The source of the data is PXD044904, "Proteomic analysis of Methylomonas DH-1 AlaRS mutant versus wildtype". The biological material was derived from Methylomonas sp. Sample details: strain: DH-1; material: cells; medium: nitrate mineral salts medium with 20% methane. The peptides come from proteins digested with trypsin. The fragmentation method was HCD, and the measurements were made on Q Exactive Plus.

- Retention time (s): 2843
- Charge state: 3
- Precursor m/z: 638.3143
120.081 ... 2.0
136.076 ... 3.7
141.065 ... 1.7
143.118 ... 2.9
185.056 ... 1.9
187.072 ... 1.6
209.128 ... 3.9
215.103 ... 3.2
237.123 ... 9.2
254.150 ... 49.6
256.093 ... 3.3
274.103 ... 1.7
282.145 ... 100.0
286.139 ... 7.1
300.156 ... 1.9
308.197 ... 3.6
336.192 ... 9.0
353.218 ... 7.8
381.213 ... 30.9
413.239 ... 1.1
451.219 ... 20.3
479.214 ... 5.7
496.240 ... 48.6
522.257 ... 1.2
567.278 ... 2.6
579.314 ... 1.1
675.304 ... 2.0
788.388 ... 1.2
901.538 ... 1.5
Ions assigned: 282.145 b2-H2O+ | 136.076 immonium Y | 143.118 a1+ | 675.304 y6+ | 120.081 immonium F | 300.156 b2+ | 788.388 y7+ | 413.239 b3+
Peptide matches: {"[+57.0215]-IELTTFAEYLDNAEAR": 0.40}
Observed mass: 1911.921 Da